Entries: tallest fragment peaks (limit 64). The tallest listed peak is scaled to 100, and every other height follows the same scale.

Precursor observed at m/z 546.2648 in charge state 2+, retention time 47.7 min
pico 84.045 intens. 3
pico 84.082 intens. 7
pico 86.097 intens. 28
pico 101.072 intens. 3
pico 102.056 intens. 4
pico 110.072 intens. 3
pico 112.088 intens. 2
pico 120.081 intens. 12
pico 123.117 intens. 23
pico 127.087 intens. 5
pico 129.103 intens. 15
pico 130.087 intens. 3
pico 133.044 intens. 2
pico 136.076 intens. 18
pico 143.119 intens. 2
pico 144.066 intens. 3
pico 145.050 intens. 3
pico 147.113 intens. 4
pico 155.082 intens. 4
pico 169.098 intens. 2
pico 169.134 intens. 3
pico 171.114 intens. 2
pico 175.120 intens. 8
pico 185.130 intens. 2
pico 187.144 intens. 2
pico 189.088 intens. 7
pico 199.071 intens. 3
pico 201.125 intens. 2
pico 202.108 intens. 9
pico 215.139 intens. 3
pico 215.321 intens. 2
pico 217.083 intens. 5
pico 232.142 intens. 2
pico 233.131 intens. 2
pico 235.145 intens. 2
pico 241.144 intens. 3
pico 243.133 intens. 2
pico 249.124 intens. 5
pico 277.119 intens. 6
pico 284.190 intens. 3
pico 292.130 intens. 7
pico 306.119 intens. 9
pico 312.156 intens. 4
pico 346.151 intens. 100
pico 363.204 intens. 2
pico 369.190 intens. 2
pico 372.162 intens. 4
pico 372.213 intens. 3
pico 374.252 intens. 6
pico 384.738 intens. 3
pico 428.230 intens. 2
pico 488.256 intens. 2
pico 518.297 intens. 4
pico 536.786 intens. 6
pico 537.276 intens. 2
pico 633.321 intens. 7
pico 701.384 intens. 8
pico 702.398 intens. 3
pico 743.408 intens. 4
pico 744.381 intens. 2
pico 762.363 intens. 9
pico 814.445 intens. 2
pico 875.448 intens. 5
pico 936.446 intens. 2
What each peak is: 84.045 immonium E-H2O, 86.097 immonium L/I, 102.056 immonium E, 112.088 immonium R-NH3, 175.120 y1, 189.088 a2, 199.071 b2-H2O, 217.083 b2, 518.297 y4, 875.448 y7
Candidate: SEVEETLER
Reliability: 85%
Molecular formula: C44H74N12O20 | Mass error: +0.7 ppm | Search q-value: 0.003 | Species: Ectocarpus siliculosus | Order taken from the database: S1-E2, V3-E5, T6-E8

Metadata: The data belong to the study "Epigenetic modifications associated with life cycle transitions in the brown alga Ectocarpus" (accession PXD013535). The analysed material came from Ectocarpus siliculosus. Experimental condition: strain: Ec32; material: histones from isolated nuclei; extract: acid-extracted histones, SDS-PAGE gel band, protease digest. Proteolysis was carried out with trypsin. How were the spectra acquired? On Q Exactive HF-X, using HCD.